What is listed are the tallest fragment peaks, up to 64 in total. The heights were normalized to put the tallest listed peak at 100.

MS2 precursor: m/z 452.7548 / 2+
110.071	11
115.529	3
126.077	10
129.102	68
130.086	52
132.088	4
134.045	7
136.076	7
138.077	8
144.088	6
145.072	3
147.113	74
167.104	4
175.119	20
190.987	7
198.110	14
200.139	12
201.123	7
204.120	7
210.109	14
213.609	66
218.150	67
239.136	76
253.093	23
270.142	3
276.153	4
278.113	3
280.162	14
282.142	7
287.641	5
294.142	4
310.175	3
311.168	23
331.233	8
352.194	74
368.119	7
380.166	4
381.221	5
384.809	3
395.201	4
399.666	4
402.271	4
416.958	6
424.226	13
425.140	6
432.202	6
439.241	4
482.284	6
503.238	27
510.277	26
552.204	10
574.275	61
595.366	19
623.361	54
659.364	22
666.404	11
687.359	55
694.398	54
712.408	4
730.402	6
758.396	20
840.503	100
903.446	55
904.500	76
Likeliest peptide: RM[Oxidation]QAAIAK
Est. probability: 0.99
Formula: C37H69N13O11S
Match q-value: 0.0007
Protein match: Large ribosomal subunit protein uL1 (rplA, P36236)
Residues: 8-15
Species: Synechocystis sp.
Observed mass: 903.495 Da
Order taken from the database: R1-Q3
Peak identities:
129.10	y1-H2O
130.09	y1-NH3
147.11	y1
200.14	y2-H2O
201.12	y2-NH3
218.15	y2
287.64	b5(2+)
331.23	y3
402.27	y4
432.20	b3
439.24	b4-CH4SO
503.24	b4
510.28	b5-CH4SO
574.28	b5
623.36	b6-CH4SO
659.36	a6
687.36	b6
694.40	b7-CH4SO
730.40	a7
758.40	b7
904.50	parent

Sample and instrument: The sample was taken from Synechocystis sp. PCC 6803. High-density culture, rhamnose induction 24 h, bead lysis, DDM solubilisation, anti-FLAG M2 co-IP, FLAG peptide elution; Lys-C/trypsin digestion, StageTip cleanup; EASY-nLC 1200 C18 36 min gradient, Q Exactive HF DDA top7 HCD. Enzyme: trypsin. Recorded on Q Exactive HF. Where isotope peaks gave a fragment's charge, it was converted to its singly charged m/z.